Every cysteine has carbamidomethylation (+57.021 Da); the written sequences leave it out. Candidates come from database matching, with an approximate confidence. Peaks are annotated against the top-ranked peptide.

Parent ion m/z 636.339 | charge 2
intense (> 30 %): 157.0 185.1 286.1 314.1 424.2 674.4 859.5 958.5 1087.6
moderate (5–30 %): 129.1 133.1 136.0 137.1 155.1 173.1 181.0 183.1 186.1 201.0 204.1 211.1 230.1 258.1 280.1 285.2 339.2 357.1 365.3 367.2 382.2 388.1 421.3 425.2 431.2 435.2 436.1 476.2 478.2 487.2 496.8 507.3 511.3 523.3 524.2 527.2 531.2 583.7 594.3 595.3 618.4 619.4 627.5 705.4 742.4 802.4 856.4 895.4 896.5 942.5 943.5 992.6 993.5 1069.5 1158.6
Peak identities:
136.0	imm(Y)
155.1	y1
157.0	a2
185.1	b2
286.1	a3
314.1	b3
365.3	y3-NH3
382.2	y3
511.3	y4
627.5	precursor-H2O^2+
674.4	y5
802.4	y6
859.5	y7
958.5	y8
1087.6	y9
1158.6	y10
Peptide matches:
* LAEVGQYEQVK(+8) (99%)
Molecular formula: C50[13C]6H90N12[15N]2O19 | Matched intensity: 42% | Backbone bonds with an ion: 9 of 10 | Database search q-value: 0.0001 | From protein: CCR4-NOT transcription complex subunit 1 (CNOT1, A5YKK6) | Location: 460-470 | Species: Homo sapiens | Measured neutral mass: 1270.663 Da | Order taken from the database: Q9-V10

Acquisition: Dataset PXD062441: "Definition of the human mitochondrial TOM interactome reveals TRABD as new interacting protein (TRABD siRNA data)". Sample: Homo sapiens. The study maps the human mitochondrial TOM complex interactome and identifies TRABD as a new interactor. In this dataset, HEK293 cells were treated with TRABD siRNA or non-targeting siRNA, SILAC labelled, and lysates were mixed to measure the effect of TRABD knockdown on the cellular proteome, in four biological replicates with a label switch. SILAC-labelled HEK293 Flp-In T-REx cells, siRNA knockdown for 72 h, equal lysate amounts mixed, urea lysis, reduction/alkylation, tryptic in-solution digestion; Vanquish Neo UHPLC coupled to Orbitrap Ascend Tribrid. Sample details: strain: HEK293 Flp-In T-REx; material: whole cell lysate; medium: SILAC DMEM high glucose with 10% dialyzed FBS; time: 72 h after siRNA transfection; silac mix: TRABD siRNA versus non-targeting siRNA. Enzymatic digestion was performed using trypsin. Fragmentation: HCD; instrument: Orbitrap Ascend. Fragments were measured at unit resolution, so match them within 0.5 m/z.